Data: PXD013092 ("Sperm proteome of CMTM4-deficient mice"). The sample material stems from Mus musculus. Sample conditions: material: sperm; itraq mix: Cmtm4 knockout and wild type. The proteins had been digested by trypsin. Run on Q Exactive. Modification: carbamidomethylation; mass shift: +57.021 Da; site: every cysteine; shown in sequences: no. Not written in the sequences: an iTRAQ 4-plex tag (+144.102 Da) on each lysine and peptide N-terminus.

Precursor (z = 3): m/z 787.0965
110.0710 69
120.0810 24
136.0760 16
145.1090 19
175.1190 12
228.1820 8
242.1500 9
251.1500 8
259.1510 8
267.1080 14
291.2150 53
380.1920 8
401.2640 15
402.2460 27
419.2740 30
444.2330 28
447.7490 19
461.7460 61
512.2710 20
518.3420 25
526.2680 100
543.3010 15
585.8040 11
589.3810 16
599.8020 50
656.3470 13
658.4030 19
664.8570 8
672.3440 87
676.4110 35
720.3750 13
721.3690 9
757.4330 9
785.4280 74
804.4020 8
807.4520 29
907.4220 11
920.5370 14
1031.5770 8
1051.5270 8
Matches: {"NGQVELHEFLQLMSAVQK": "99%"}
Mods: only the fixed ones
Chemical formula: C99[13C]6H171N27[15N]2O30S
Precursor mass error: +2.9 ppm
Matched intensity: 88%
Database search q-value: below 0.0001
Source protein: Glycerol-3-phosphate dehydrogenase, mitochondrial (Gpd2, Q64521)
Organism: Mus musculus
Observed mass: 2358.268 Da
Fragment matches:
immonium H: 110.07
immonium F: 120.08
whole tag: 145.11
int(LQ): 242.15
int(LH): 251.15
b1: 259.15
int(HE): 267.11
y1: 291.22
int(ELH): 380.19
y2-H2O: 401.26
y2-NH3: 402.25
y2: 419.27
b3: 444.23
b7++: 461.75
y3: 518.34
b8++: 526.27
b4: 543.30
y4: 589.38
b9++: 599.80
b10++: 656.35
y5-H2O: 658.40
b5: 672.34
y5: 676.41
b11++: 720.38
a6: 757.43
b6: 785.43
y6: 807.45
y7: 920.54
y8-NH3: 1031.58
b8: 1051.53